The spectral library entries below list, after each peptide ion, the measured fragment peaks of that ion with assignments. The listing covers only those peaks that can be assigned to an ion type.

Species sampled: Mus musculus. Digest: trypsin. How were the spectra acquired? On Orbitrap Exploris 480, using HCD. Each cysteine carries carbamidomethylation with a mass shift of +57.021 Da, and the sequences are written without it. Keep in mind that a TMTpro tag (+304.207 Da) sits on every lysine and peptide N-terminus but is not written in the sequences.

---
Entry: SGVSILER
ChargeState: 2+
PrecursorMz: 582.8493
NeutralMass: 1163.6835
mzs: [102.055, 112.087, 158.092, 175.119, 287.135, 305.214, 392.246, 400.219, 417.246, 449.268, 548.336, 617.359, 635.368, 720.457, 730.442, 748.453, 773.452, 861.537]
intensities: [14, 12, 11, 100, 9, 11, 8, 10, 7, 9, 16, 19, 46, 8, 9, 24, 10, 9]
label: ["immonium E", "immonium R-NH3", "y1-NH3", "y1", "y2-NH3", "tag ion", "b1", "y3-NH3", "y3", "b2", "b3", "y5", "b4", "a5", "b5-H2O", "b5", "y7", "b6"]
Match probability: 99%

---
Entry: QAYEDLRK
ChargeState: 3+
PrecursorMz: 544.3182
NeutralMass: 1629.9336
mzs: [136.076, 305.214, 360.756, 433.273, 451.320, 504.310, 590.396, 667.373, 911.443, 1198.676]
intensities: [19, 25, 100, 32, 25, 29, 15, 12, 47, 10]
label: ["immonium Y", "tag ion", "y3++", "b1", "y1", "b2", "y2-NH3", "b3", "b5", "y7"]
Match probability: 95%

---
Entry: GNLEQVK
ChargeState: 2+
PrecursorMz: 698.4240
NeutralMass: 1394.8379
mzs: [305.214, 362.236, 448.283, 451.320, 476.279, 550.388, 561.368, 589.363, 661.419, 678.448, 689.913, 690.411, 718.405, 807.490, 818.470, 846.464, 917.540, 920.573, 945.533]
intensities: [34, 16, 7, 100, 35, 33, 21, 27, 9, 30, 8, 11, 59, 23, 15, 78, 10, 10, 43]
label: ["tag ion", "b1", "a2", "y1", "b2", "y2", "a3", "b3", "y3-NH3", "y3", "parent-NH3++", "a4", "b4", "y4", "a5", "b5", "a6", "y5", "b6"]
Match probability: 99%

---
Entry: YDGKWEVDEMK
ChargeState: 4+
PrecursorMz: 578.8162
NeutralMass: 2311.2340
mzs: [102.055, 104.053, 159.092, 215.103, 217.082, 245.077, 305.214, 451.320, 468.278, 536.818, 582.360, 583.305, 629.855, 693.393, 694.378, 711.403, 801.426, 826.430]
intensities: [23, 12, 53, 5, 7, 10, 17, 73, 14, 100, 30, 11, 40, 6, 39, 10, 11, 16]
label: ["immonium E", "immonium M", "immonium W", "int VD", "int DE-CO", "int DE", "tag ion", "y1", "b1", "b4++", "y2", "b2", "b5++", "y3-H2O", "b6++", "y3", "b8++", "y4"]
Match probability: 99%